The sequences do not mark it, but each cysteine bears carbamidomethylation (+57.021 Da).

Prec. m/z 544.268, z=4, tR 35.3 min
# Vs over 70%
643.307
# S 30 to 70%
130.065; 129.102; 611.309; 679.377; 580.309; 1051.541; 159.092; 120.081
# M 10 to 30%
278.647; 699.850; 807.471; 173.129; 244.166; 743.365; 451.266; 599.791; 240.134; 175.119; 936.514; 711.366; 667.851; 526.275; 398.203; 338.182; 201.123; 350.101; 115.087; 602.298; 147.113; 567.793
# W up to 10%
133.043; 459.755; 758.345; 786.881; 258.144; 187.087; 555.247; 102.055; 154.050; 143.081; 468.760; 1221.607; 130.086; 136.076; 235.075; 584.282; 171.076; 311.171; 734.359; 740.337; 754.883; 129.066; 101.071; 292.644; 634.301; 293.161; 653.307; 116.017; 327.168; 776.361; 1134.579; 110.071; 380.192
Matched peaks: y1 +R (175.119), y2 +Y (338.182), y3 +L (451.266), y4 +E (580.309), y5 +V (679.377), y6 +K (807.471), y7 +E (936.514), y7++ (468.760), y8 +D (1051.541), y8++ (526.275), y9++ +M[+15.9949] (599.791), y10++ +S (643.307), y11++ +L (699.850), y12++ +S (743.365), y13++ +S (786.881), b2 +EK (258.144), b5 +ASW (602.298), b7 +SS (776.361), y7-H2O++ (459.755), y9-CH4SO (1134.579), y9-CH4SO++ (567.793), y10-CH4SO (1221.607), y10-CH4SO++ (611.309), y10-H2O++ (634.301), y11-CH4SO++ (667.851), y12-CH4SO++ (711.366), y12-H2O++ (734.359), y13-CH4SO++ (754.883), b2-H2O (240.134), b3-H2O (311.171), b4-H2O (398.203), b5-H2O (584.282), b5-H2O++ (292.644), b7-H2O (758.345), a1 (102.055), internal SL-CO (173.129), internal SL (201.123), internal SM[+15.9949] (235.075), internal SM[+15.9949]D (350.101), imm(Y) (136.076), imm(W) (159.092)
Proposed peptide: EKASWSSLSM[+15.9949]DEKVELYR (99%)
Molecular formula: C94H148N24O33S
Matched intensity: 69%
Bonds covered: 14 of 17
Protein match: Cytochrome c oxidase subunit 4 isoform 1, mitochondrial (COX4I1, P13073)
Measured neutral mass: 2173.043 Da

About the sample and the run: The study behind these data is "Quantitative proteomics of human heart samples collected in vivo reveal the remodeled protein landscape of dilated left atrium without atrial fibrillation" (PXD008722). Derived from Homo sapiens. Proteins were cut into peptides with trypsin. Fragmentation was carried out by HCD, with Q Exactive as the instrument.